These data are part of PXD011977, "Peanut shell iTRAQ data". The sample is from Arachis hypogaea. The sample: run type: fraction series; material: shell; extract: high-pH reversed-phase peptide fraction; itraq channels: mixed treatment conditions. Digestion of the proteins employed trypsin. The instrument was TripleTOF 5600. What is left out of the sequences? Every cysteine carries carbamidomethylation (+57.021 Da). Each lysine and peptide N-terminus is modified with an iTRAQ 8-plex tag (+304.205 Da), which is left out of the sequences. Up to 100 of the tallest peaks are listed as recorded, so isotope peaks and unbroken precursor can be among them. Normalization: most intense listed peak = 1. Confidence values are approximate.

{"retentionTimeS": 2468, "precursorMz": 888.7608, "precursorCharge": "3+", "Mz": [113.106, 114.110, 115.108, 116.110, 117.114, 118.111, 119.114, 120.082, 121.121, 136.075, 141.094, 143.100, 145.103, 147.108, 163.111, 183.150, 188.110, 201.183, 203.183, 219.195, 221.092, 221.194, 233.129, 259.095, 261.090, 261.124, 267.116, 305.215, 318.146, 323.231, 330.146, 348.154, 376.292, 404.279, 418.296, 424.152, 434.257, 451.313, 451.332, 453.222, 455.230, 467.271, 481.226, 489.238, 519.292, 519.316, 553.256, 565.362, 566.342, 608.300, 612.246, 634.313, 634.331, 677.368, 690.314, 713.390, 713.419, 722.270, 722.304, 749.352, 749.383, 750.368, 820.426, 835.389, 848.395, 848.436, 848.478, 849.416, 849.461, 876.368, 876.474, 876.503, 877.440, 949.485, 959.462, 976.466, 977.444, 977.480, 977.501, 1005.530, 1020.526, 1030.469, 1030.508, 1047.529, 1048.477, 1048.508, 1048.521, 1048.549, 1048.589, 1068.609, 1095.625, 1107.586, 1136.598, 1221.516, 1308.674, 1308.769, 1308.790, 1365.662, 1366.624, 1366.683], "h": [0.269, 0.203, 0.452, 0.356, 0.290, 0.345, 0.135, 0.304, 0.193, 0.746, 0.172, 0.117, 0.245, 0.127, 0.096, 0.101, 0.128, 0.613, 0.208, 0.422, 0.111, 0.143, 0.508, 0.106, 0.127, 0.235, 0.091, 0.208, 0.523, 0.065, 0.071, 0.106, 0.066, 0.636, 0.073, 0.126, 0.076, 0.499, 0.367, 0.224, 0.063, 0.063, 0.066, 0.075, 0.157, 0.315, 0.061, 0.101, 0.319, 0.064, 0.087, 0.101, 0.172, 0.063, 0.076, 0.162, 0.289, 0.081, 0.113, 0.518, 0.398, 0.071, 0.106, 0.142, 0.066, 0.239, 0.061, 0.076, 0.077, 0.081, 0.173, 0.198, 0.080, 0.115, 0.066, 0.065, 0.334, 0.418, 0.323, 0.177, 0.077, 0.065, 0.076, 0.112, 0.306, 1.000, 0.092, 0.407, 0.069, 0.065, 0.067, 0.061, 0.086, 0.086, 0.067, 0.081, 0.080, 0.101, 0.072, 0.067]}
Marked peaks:
- y1 +K, 451.313
- y2 +D, 566.342
- y3 +F, 713.419
- y4 +Y, 876.474
- y5 +E, 1005.530
- b1 +V, 404.279
- b2 +N[+0.9840], 519.316
- b3 +D, 634.331
- b4 +D, 749.352
- b5 +V, 848.436
- b6 +E, 977.480
- b7 +A, 1048.508
- b10 +PYG, 1365.662
- y11-18(2+), 835.389
- b6-18, 959.462
- b7-18, 1030.508
- a1, 376.292
- internal PYG, 318.146
- internal YME, 424.152
- internal PYGYM, 612.246
- Imm-Y, 136.075
- tag ion, 305.215
- tag reporter, 113.106
- tag reporter, 114.110
- tag reporter, 115.108
- tag reporter, 116.110
- tag reporter, 117.114
- tag reporter, 118.111
- tag reporter, 119.114
- tag reporter, 121.121
First choice: VN[+0.9840]DDVEAPYGYMEYFDK
How sure: 99%
Chemical formula: C107[13C]14H174N24[15N]2O39S
Theoretical neutral mass: 2663.2563 Da
Share of listed intensity explained: 48%
Cleavages seen: 13 of 16
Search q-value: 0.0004